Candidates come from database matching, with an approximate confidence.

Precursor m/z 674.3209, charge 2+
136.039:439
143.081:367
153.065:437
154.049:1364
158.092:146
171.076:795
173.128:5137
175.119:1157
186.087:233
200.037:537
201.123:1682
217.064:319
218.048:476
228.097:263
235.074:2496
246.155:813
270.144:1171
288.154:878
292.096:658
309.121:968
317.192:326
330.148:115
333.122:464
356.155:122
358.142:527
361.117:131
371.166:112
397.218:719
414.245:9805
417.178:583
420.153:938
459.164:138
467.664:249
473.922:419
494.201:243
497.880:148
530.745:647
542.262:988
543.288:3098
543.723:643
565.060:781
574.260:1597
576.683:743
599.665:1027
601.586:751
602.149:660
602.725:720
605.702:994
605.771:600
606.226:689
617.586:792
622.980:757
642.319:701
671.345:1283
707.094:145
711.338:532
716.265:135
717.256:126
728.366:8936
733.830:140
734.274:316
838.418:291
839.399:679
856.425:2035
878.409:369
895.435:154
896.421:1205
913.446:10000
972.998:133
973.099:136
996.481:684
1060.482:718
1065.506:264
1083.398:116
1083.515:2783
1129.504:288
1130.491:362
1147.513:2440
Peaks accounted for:
| m/z | ion |
|---|---|
| 143.081 | int(AA) |
| 158.092 | y1-17 |
| 173.128 | a2 |
| 175.119 | y1 |
| 186.087 | int(GQ) |
| 201.123 | b2 |
| 217.064 | int(SM(ox)-18) |
| 235.074 | int(SM(ox)) |
| 246.155 | y2 |
| 270.144 | b3-18 |
| 288.154 | b3 |
| 292.096 | int(SM(ox)G) |
| 317.192 | y3 |
| 333.122 | int(M(ox)GQ) |
| 371.166 | int(GQGQ) |
| 397.218 | y4-17 |
| 414.245 | y4 |
| 417.178 | b4-18 |
| 420.153 | int(SM(ox)GQ) |
| 530.745 | y10(2+) |
| 542.262 | y11-64(2+) |
| 543.288 | y5 |
| 574.260 | y11(2+) |
| 642.319 | precursor-64(2+) |
| 671.345 | y6 |
| 711.338 | y7-17 |
| 728.366 | y7 |
| 838.418 | y8-18 |
| 839.399 | y8-17 |
| 856.425 | y8 |
| 895.435 | y9-18 |
| 896.421 | y9-17 |
| 913.446 | y9 |
| 996.481 | y10-64 |
| 1060.482 | y10 |
| 1083.515 | y11-64 |
| 1129.504 | y11-18 |
| 1130.491 | y11-17 |
| 1147.513 | y11 |
Proposed sequence: SISM(ox)GQGQEPAAR [0.99]
Elemental formula: C53H90N18O21S
Bonds covered: 11 of 12
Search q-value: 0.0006

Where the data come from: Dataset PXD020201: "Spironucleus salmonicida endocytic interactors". Sample origin: Spironucleus salmonicida. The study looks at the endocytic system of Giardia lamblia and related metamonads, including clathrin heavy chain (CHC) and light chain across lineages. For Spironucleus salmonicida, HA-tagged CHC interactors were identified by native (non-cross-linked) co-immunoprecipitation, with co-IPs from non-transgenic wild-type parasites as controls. Experimental condition: extract: native anti-HA co-immunoprecipitation eluate. The peptides come from proteins digested with trypsin. The instrument used was Orbitrap Fusion Lumos.